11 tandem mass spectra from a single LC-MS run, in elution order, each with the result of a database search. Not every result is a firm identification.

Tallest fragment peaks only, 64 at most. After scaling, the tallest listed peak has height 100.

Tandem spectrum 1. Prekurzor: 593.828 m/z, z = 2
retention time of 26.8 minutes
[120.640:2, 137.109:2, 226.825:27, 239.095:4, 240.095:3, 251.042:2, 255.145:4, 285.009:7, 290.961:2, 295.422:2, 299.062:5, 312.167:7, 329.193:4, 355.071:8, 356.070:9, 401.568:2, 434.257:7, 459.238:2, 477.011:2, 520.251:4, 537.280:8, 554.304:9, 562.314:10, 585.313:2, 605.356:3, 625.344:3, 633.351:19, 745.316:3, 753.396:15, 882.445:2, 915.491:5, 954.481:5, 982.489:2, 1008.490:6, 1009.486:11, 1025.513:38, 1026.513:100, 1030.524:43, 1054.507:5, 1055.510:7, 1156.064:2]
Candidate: (tmtpro)-EQAPQGPR
Estimated probability: 99%
Explained intensity: 24%
Neutral mass: 1185.641 Da
Peak assignments: 329.193 y3 | 554.304 y5 | 625.344 y6 | 753.396 y7 | 434.257 b1 | 562.314 b2 | 633.351 b3 | 915.491 b6 | 255.145 y2-NH3 | 312.167 y3-NH3 | 537.280 y5-NH3 | 605.356 a3 | 585.313 prec-NH3++

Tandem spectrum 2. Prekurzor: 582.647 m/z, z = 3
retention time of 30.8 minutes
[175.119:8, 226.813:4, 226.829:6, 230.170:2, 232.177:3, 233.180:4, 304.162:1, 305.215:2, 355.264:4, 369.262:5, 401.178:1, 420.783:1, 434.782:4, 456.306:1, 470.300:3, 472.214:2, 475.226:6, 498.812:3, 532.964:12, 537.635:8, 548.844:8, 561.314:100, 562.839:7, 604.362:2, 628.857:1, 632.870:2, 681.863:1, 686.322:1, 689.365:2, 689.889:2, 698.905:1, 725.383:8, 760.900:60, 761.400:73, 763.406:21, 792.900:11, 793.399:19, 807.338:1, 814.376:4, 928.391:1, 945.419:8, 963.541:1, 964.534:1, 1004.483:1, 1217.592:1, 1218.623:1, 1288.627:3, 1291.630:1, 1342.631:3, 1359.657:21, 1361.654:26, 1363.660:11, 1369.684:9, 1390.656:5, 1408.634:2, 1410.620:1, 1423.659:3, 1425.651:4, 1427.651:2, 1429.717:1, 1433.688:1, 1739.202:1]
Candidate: (tmtpro)-K(tmtpro)MAGQM(ox)GNER
Estimated probability: 90%
Explained intensity: 30%
Neutral mass: 1744.919 Da
Peak assignments: 175.119 y1 | 304.162 y2 | 475.226 y4 | 807.338 y7 | 369.262 b1++ | 434.782 b2++ | 470.300 b3++ | 498.812 b4++ | 562.839 b5++ | 401.178 y3-NH3 | 686.322 y6-CH4SO | 814.376 y8-CH4SO | 945.419 y9-CH4SO | 561.314 prec-CH4SO+++ | 305.215 intact tag

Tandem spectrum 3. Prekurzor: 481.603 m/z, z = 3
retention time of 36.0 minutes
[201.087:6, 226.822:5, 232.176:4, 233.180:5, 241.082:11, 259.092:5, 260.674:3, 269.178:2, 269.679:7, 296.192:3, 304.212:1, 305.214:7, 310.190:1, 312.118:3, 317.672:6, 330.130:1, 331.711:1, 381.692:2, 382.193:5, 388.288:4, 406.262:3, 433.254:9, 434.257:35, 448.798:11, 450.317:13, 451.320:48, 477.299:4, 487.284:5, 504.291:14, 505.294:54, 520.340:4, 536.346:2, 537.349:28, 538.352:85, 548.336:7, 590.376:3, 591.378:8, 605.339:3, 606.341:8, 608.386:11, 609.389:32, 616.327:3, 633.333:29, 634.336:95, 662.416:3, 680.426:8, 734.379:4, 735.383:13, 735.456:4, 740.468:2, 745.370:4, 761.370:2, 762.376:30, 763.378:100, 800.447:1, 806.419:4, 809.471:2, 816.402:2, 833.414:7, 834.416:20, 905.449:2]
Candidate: (tmtpro)-EAEEAASK(tmtpro)
Estimated probability: 99%
Explained intensity: 74%
Neutral mass: 1441.787 Da
Peak assignments: 451.320 y1 | 538.352 y2 | 269.679 y2++ | 609.389 y3 | 680.426 y4 | 809.471 y5 | 434.257 b1 | 505.294 b2 | 634.336 b3 | 763.378 b4 | 834.416 b5 | 905.449 b6 | 520.340 y2-H2O | 260.674 y2-H2O++ | 591.378 y3-H2O | 296.192 y3-H2O++ | 662.416 y4-H2O | 331.711 y4-H2O++ | 487.284 b2-H2O | 616.327 b3-H2O | 745.370 b4-H2O | 816.402 b5-H2O | 406.262 a1 | 477.299 a2 | 606.341 a3 | 735.383 a4 | 806.419 a5 | 201.087 AE internal | 241.082 EE-H2O internal | 259.092 EE internal | 312.118 AEE-H2O internal | 330.130 AEE internal | 305.214 intact tag

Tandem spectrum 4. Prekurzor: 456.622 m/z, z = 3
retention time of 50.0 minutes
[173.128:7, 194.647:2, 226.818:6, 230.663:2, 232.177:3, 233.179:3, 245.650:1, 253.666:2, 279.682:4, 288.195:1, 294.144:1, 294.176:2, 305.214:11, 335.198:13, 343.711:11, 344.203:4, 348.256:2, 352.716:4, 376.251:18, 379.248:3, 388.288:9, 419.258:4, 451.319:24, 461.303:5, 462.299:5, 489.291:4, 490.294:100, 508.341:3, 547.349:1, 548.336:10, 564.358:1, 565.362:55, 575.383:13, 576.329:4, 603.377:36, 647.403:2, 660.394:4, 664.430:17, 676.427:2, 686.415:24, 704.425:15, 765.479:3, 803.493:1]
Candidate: (tmtpro)-ANITVNK(tmtpro)
Estimated probability: 99%
Explained intensity: 77%
Neutral mass: 1366.844 Da
Peak assignments: 451.319 y1 | 565.362 y2 | 664.430 y3 | 765.479 y4 | 376.251 b1 | 490.294 b2 | 603.377 b3 | 704.425 b4 | 803.493 b5 | 547.349 y2-H2O | 548.336 y2-NH3 | 647.403 y3-NH3 | 686.415 b4-H2O | 348.256 a1 | 462.299 a2 | 575.383 a3 | 676.427 a4 | 305.214 intact tag

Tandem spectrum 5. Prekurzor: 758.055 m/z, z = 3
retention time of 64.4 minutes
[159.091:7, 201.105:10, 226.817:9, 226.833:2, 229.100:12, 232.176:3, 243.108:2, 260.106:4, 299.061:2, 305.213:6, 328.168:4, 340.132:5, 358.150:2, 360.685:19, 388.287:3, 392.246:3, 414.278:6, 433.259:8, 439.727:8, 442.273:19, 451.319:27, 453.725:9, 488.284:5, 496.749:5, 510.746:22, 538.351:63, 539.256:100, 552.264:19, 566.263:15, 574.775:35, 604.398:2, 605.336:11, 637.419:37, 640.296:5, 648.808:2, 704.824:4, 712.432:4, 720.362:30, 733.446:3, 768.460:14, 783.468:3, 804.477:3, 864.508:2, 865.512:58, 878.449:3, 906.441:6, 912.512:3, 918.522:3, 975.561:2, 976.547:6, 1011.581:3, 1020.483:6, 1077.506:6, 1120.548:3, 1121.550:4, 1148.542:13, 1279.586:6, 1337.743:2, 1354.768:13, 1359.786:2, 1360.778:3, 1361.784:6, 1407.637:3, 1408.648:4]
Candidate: (tmtpro)-HYDWNGAMQPMVSK(tmtpro)
Estimated probability: 99%
Explained intensity: 83%
Neutral mass: 2271.143 Da
Peak assignments: 451.319 y1 | 538.351 y2 | 637.419 y3 | 768.460 y4 | 865.512 y5 | 433.259 y5++ | 442.273 b1 | 605.336 b2 | 720.362 b3 | 360.685 b3++ | 906.441 b4 | 453.725 b4++ | 1020.483 b5 | 510.746 b5++ | 1077.506 b6 | 539.256 b6++ | 1148.542 b7 | 574.775 b7++ | 1279.586 b8 | 640.296 b8++ | 1407.637 b9 | 975.561 y6-H2O | 976.547 y6-NH3 | 488.284 y6-H2O++ | 566.263 b7-NH3++ | 414.278 a1 | 878.449 a4 | 1120.548 a7 | 201.105 PM-CO internal | 229.100 PM internal | 243.108 NGA internal | 260.106 MQ internal | 328.168 PMV internal | 358.150 WNG internal | 159.091 Imm-W | 305.213 intact tag | 1121.550 a7 13C | 1408.648 b9 13C
Likely co-fragmented peptide: (tmtpro)-SIVEANFK(tmtpro) (2+), giving 604.398 b3 | 712.432 y3 | 783.468 y4 | 804.477 b5 | 912.512 y5 | 918.522 b6 | 1011.581 y6

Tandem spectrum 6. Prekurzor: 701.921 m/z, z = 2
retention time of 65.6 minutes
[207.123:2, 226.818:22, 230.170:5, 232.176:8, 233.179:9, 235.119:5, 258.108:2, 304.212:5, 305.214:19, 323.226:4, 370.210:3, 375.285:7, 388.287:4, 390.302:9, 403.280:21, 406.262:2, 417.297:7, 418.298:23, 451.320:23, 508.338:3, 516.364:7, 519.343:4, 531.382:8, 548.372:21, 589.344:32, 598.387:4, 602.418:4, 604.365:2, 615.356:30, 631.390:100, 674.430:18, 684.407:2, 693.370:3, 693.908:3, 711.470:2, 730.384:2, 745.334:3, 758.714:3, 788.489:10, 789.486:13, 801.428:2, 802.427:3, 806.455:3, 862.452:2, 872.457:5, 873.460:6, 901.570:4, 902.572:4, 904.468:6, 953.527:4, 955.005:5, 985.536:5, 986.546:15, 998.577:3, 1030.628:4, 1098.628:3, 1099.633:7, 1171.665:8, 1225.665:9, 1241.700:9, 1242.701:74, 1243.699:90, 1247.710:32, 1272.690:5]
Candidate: (tmtpro)-LLAADLQQAR
Estimated probability: 90%
Explained intensity: 16%
Neutral mass: 1401.827 Da
Peak assignments: 615.356 y5 | 730.384 y6 | 801.428 y7 | 872.457 y8 | 985.536 y9 | 418.298 b1 | 531.382 b2 | 602.418 b3 | 788.489 b5 | 901.570 b6 | 390.302 a1 | 305.214 intact tag | 902.572 b6 13C

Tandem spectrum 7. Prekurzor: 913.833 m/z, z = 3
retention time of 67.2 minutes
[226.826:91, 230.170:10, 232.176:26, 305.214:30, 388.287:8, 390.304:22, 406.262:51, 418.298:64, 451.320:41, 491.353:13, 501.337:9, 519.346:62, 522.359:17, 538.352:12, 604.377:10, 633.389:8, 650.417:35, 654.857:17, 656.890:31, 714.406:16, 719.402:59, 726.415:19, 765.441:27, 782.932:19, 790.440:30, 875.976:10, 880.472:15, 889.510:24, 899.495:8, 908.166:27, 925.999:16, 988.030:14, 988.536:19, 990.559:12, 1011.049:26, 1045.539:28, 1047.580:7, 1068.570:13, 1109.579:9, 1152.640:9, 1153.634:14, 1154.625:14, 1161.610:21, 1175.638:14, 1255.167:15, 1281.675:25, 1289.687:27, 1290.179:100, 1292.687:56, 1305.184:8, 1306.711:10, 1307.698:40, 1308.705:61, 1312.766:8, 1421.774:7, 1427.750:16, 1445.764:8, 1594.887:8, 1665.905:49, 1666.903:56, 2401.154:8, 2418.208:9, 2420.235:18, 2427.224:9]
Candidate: (tmtpro)-LWDAVTGQHDK(tmtpro)DDQAK(tmtpro)
Estimated probability: 99%
Explained intensity: 42%
Neutral mass: 2738.477 Da
Peak assignments: 451.320 y1 | 522.359 y2 | 650.417 y3 | 765.441 y4 | 880.472 y5 | 1312.766 y6 | 656.890 y6++ | 714.406 y7++ | 782.932 y8++ | 925.999 y11++ | 1011.049 y13++ | 1068.570 y14++ | 1161.610 y15++ | 418.298 b1 | 604.377 b2 | 719.402 b3 | 790.440 b4 | 889.510 b5 | 990.559 b6 | 1047.580 b7 | 1175.638 b8 | 988.030 b12++ | 1045.539 b13++ | 1109.579 b14++ | 633.389 y3-NH3 | 390.304 a1 | 908.166 prec-NH3+++ | 305.214 intact tag | 988.536 b12++ 13C

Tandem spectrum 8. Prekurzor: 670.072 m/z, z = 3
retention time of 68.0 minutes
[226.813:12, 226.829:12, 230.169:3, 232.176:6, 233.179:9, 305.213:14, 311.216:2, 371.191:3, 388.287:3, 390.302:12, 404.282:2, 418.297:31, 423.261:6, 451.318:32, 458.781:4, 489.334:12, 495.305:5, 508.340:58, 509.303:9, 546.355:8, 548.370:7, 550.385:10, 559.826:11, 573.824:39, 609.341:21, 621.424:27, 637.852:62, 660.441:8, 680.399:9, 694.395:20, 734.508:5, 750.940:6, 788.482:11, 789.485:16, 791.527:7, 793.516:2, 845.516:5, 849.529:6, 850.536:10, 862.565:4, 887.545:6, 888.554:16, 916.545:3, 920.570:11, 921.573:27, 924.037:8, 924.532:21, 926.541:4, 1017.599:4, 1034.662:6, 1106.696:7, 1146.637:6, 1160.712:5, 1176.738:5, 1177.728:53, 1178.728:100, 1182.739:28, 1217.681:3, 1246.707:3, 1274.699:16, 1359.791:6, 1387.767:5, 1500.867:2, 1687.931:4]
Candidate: (tmtpro)-RAIAEATEAGLLGK(tmtpro)
Estimated probability: 99%
Explained intensity: 43%
Neutral mass: 2007.194 Da
Peak assignments: 451.318 y1 | 508.340 y2 | 621.424 y3 | 311.216 y3++ | 734.508 y4 | 791.527 y5 | 862.565 y6 | 845.516 b5 | 423.261 b5++ | 916.545 b6 | 458.781 b6++ | 1017.599 b7 | 509.303 b7++ | 1146.637 b8 | 573.824 b8++ | 1217.681 b9 | 609.341 b9++ | 1274.699 b10 | 637.852 b10++ | 694.395 b11++ | 1500.867 b12 | 750.940 b12++ | 888.554 a6 | 1246.707 a10 | 371.191 EAGL internal | 305.213 intact tag
Likely co-fragmented peptide: (tmtpro)-IAGLEVK(tmtpro) (2+), giving 489.334 b2 | 546.355 b3 | 550.385 y2 | 788.482 b5 | 849.529 y5 | 887.545 b6 | 920.570 y6

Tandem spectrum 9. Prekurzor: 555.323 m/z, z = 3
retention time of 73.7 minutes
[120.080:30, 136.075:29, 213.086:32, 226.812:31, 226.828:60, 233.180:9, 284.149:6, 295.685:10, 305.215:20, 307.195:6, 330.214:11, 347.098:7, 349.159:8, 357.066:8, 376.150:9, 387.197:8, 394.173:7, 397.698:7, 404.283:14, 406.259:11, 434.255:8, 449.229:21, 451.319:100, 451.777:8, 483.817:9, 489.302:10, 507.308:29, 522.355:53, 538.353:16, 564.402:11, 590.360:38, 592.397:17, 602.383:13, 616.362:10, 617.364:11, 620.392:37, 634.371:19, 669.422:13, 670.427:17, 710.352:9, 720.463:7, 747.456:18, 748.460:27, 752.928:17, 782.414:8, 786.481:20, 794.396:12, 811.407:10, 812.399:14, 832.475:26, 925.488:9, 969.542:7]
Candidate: (tmtpro)-TTIPDYFAK(tmtpro)
Estimated probability: 99%
Explained intensity: 42%
Neutral mass: 1662.947 Da
Peak assignments: 451.319 y1 | 522.355 y2 | 669.422 y3 | 406.259 b1 | 507.308 b2 | 620.392 b3 | 832.475 b5 | 489.302 b2-H2O | 602.383 b3-H2O | 592.397 a3 | 376.150 PDY internal | 120.080 Imm-F | 136.075 Imm-Y | 305.215 intact tag

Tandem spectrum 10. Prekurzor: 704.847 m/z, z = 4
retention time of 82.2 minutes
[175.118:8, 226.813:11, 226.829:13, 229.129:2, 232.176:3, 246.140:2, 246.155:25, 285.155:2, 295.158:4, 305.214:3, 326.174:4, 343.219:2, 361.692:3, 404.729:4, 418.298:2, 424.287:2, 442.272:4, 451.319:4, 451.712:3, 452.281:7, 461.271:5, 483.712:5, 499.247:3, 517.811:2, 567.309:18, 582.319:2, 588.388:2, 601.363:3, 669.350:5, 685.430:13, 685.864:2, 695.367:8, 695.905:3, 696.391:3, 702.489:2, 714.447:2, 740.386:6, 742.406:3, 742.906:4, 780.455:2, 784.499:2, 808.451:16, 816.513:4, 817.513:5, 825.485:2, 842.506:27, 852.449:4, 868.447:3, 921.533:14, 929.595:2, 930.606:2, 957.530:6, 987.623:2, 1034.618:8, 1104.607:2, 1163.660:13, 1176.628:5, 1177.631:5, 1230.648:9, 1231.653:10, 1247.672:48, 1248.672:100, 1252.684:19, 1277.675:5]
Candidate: (tmtpro)-HM(ox)MMDFGYLEETFEAGK(tmtpro)R
Estimated probability: 75%
Other contenders: (tmtpro)-HMMM(ox)DFGYLEETFEAGK(tmtpro)R (10%); (tmtpro)-HMM(ox)MDFGYLEETFEAGK(tmtpro)R (5%)
Neutral mass: 2815.359 Da
Peak assignments, assuming the first: 175.118 y1 | 685.864 y9++ | 742.406 y10++ | 852.449 y12++ | 442.272 b1 | 295.158 b2++ | 483.712 b5++ | 305.214 intact tag | 742.906 y10++ 13C
Likely co-fragmented peptide: (tmtpro)-FDQLLLEAR (2+), giving 246.155 y2 | 567.309 b2 | 601.363 y5 | 695.367 b3 | 714.447 y6 | 808.451 b4 | 842.506 y7 | 921.533 b5 | 957.530 y8 | 1034.618 b6 | 1163.660 b7

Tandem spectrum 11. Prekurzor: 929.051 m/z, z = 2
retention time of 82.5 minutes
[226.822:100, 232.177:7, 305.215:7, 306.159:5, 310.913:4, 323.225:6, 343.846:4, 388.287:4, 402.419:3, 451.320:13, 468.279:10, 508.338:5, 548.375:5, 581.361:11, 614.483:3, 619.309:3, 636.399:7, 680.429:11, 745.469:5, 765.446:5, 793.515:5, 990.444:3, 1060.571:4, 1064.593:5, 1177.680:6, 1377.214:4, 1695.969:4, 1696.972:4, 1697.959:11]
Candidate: (tmtpro)-YIVIEGLEGAGK(tmtpro)
Estimated probability: 99%
Explained intensity: 32%
Neutral mass: 1856.087 Da
Peak assignments: 451.320 y1 | 508.338 y2 | 636.399 y4 | 765.446 y5 | 1064.593 y8 | 1177.680 y9 | 468.279 b1 | 581.361 b2 | 680.429 b3 | 793.515 b4 | 305.215 intact tag

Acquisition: The protein sample was treated with trypsin for digestion. Note that the instrument was Orbitrap Fusion Lumos.